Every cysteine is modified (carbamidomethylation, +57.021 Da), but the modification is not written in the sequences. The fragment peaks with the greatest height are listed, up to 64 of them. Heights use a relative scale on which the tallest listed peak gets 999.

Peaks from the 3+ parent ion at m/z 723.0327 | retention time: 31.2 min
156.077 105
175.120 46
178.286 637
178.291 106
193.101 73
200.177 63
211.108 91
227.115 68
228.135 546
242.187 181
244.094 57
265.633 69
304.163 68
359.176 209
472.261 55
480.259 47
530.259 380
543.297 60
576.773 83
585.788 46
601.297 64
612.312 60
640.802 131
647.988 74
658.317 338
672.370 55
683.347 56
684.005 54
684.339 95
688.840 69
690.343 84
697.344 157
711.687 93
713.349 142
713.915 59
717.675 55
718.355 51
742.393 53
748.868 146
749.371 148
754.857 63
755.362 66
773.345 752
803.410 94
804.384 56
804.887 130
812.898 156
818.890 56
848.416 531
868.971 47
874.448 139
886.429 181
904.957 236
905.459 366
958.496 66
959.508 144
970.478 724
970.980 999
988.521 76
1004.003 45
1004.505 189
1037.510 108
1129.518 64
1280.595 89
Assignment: VQMLAQAAEEHPLHGGTGIAH - 0.99
Modified residues: none
Monoisotopic mass: 2166.0640 Da
Error: +5.6 ppm
Intensity explained: 48%
Backbone bonds with an ion: 11 of 20
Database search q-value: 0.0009
Observed mass: 2166.076 Da
Order not shown by the fragments: V1-Q2, A8-H11, P12-L13, G15-I19
Ions assigned:
156.077  y1
211.108  b2-17
227.115  y2
228.135  b2
359.176  b3
472.261  b4
480.259  y10^2
543.297  b5
612.312  y7
713.349  y14^2
742.393  b7
748.868  y15^2
749.371  y8
804.384  y16-17^2
812.898  y16^2
848.416  y17^2
904.957  y18^2
905.459  y18^2 13C
959.508  y10
970.478  y19^2
970.980  y19^2 13C

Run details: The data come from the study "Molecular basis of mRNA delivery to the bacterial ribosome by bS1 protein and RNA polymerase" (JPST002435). The material is from Escherichia coli. Recorded for this sample: fraction: peptide SEC fraction 8. Protease: trypsin. Acquisition details: instrument Orbitrap Fusion Lumos, fragmentation HCD.